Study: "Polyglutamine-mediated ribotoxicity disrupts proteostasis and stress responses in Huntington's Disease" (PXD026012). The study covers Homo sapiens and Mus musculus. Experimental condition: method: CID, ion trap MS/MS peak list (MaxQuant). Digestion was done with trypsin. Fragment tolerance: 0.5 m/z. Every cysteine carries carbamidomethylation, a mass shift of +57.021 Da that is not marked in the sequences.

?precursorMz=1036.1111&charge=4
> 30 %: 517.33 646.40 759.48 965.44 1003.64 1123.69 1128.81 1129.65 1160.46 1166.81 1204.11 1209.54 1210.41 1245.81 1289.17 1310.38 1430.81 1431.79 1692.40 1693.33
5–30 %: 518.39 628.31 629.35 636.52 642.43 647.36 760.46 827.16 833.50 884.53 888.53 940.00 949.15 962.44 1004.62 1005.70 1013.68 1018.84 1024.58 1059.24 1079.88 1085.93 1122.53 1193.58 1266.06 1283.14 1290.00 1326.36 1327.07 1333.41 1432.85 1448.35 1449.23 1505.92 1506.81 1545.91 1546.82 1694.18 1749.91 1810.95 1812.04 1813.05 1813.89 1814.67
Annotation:
517.33  y5
518.39  y5 isotope
628.31  y6-H2O
646.40  y6
647.36  y6 isotope
759.48  y7
760.46  y7 isotope
827.16  b14²⁺
833.50  b7
884.53  b15²⁺
888.53  y8
949.15  b16²⁺
962.44  b8
1003.64  y9
1004.62  y9 isotope
1013.68  b17²⁺
1059.24  y18²⁺
1123.69  y19²⁺
1128.81  b19²⁺
1204.11  b20²⁺
1245.81  y21²⁺
1310.38  y22²⁺
1326.36  b22²⁺
1448.35  b24²⁺
1505.92  b25²⁺
1692.40  b28²⁺
Candidates: {"KEDSDEEEDDDSEEDEEDDEDEDEDEDEIEPAAMK with a sodium ion in place of a proton (+21.982 Da) (unlocalised)": "strong"}
Protein: Nucleolin (NCL, P19338)